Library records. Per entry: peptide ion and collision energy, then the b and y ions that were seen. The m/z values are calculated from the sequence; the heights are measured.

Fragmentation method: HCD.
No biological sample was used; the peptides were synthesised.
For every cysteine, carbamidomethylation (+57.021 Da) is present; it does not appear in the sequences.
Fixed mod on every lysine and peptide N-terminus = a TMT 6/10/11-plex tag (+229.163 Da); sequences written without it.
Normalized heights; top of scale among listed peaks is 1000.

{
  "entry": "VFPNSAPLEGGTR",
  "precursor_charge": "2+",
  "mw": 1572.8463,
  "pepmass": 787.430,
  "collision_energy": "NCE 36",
  "peaks": [[175.119, 120, "y1"], [329.239, 1000, "b1"], [390.210, 390, "y4"], [476.307, 610, "b2"], [519.252, 30, "y5"], [549.781, 30, "y11 2+"], [623.315, 30, "y12 2+"], [632.336, 20, "y6"], [687.403, 50, "b4"], [729.389, 250, "y7"], [774.435, 130, "b5"], [800.426, 90, "y8"], [845.472, 250, "b6"], [887.458, 110, "y9"], [1001.501, 110, "y10"], [1055.609, 50, "b8"], [1098.554, 900, "y11"], [1184.651, 60, "b9"], [1245.622, 530, "y12"]]
}

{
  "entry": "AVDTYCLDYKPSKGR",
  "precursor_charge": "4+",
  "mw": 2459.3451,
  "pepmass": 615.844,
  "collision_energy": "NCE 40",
  "peaks": [[175.119, 100, "y1"], [232.140, 30, "y2"], [301.207, 180, "b1"], [377.585, 10, "y6 3+"], [387.245, 130, "y5 2+"], [400.276, 130, "b2"], [431.940, 510, "y7 3+"], [470.282, 20, "y8 3+"], [507.977, 10, "y9 3+"], [515.303, 640, "b3"], [561.320, 50, "y10 3+"], [565.874, 50, "y6 2+"], [615.675, 50, "y11 3+"], [616.350, 1000, "b4"], [647.406, 320, "y7 2+"], [649.357, 80, "y12 3+"], [676.430, 10, "y4"], [687.700, 30, "y13 3+"], [704.919, 140, "y8 2+"], [720.722, 40, "y14 3+"], [761.461, 140, "y9 2+"], [762.752, 70, "b14 3+"], [773.483, 200, "y5"], [779.414, 230, "b5"], [841.477, 170, "y10 2+"], [844.442, 50, "b10 2+"], [923.008, 70, "y11 2+"], [939.444, 100, "b6"], [973.532, 40, "y12 2+"], [1031.046, 70, "y13 2+"], [1052.528, 30, "b7"], [1080.580, 30, "y14 2+"], [1130.741, 10, "y6"], [1167.555, 200, "b8"]]
}

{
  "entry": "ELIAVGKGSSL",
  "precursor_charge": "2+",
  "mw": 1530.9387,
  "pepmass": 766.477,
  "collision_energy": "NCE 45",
  "peaks": [[359.213, 1000, "b1"], [472.297, 790, "b2"], [585.381, 510, "b3"], [613.897, 10, "b8 2+"], [656.418, 430, "b4"], [657.413, 10, "b9 2+"], [720.445, 50, "y5"], [755.486, 100, "b5"], [777.467, 170, "y6"], [812.508, 40, "b6"], [876.535, 70, "y7"], [947.572, 100, "y8"], [1060.656, 30, "y9"], [1173.740, 10, "y10"]]
}

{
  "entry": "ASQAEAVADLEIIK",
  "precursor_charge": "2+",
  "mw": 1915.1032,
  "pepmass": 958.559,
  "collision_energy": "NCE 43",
  "peaks": [[301.207, 490, "b1"], [376.276, 950, "y1"], [388.239, 370, "b2"], [489.360, 570, "y2"], [516.298, 650, "b3"], [587.335, 440, "b4"], [602.444, 270, "y3"], [716.378, 1000, "b5"], [731.486, 130, "y4"], [787.415, 1000, "b6"], [844.570, 240, "y5"], [886.483, 420, "b7"], [957.520, 130, "b8"], [959.597, 70, "y6"], [1030.635, 70, "y7"], [1072.547, 510, "b9"], [1185.631, 110, "b10"], [1314.674, 240, "b11"]]
}

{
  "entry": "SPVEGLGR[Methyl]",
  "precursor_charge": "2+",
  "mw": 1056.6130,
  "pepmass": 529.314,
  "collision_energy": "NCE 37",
  "peaks": [[189.135, 530, "y1"], [246.156, 60, "y2"], [317.202, 1000, "b1"], [359.240, 20, "y3"], [371.216, 50, "y7 2+"], [414.255, 20, "b2"], [416.262, 550, "y4"], [513.323, 220, "b3"], [545.304, 120, "y5"], [642.366, 250, "b4"], [644.373, 80, "y6"], [699.387, 370, "b5"], [741.425, 670, "y7"], [812.472, 160, "b6"], [869.493, 150, "b7"]]
}

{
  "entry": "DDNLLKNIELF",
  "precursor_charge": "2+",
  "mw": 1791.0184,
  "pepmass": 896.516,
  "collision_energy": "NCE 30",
  "peaks": [[166.086, 20, "y1"], [279.170, 10, "y2"], [345.197, 110, "b1"], [460.224, 240, "b2"], [574.267, 50, "b3"], [579.350, 190, "b6 2+"], [636.372, 290, "b7 2+"], [687.351, 70, "b4"], [692.914, 360, "b8 2+"], [757.435, 1000, "b9 2+"], [800.435, 80, "b5"], [813.977, 590, "b10 2+"], [992.598, 40, "y6"], [1105.682, 20, "y7"], [1332.809, 50, "y9"], [1447.836, 20, "y10"]]
}

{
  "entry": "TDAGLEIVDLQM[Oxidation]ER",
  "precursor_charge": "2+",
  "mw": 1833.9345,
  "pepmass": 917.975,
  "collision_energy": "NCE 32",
  "peaks": [[175.119, 381, "y1"], [304.162, 48, "y2"], [331.218, 286, "b1"], [446.245, 1000, "b2"], [517.282, 238, "b3"], [574.303, 190, "b4"], [687.387, 238, "b5"], [692.340, 571, "y5"], [807.367, 48, "y6"], [816.430, 381, "b6"], [906.435, 48, "y7"], [929.514, 238, "b7"], [1019.519, 48, "y8"], [1028.583, 143, "b8"], [1143.609, 476, "b9"], [1256.694, 48, "b10"], [1389.704, 48, "y12"]]
}

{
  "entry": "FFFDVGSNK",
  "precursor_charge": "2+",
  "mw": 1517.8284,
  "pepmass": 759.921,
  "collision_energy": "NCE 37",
  "peaks": [[376.276, 250, "y1"], [377.239, 590, "b1"], [490.319, 150, "y2"], [524.307, 390, "b2"], [577.351, 150, "y3"], [634.372, 500, "y4"], [671.375, 160, "b3"], [733.441, 590, "y5"], [786.402, 1000, "b4"], [848.468, 230, "y6"], [885.471, 170, "b5"], [942.492, 110, "b6"], [995.536, 230, "y7"], [1029.524, 60, "b7"], [1142.604, 260, "y8"]]
}

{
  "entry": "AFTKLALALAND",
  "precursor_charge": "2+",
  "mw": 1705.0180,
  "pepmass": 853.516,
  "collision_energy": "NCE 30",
  "peaks": [[248.088, 60, "y2"], [301.207, 50, "b1"], [319.125, 30, "y3"], [432.209, 30, "y4"], [448.276, 30, "b2"], [503.246, 20, "y5"], [545.855, 250, "b6 2+"], [549.323, 10, "b3"], [602.397, 490, "b7 2+"], [637.915, 1000, "b8 2+"], [694.458, 950, "b9 2+"], [729.976, 780, "b10 2+"], [786.997, 340, "b11 2+"], [906.581, 20, "b4"], [1019.665, 40, "b5"], [1090.703, 50, "b6"], [1157.709, 10, "y9"], [1203.786, 60, "b7"], [1258.757, 10, "y10"], [1274.824, 70, "b8"], [1387.908, 20, "b9"], [1405.825, 20, "y11"], [1458.945, 20, "b10"]]
}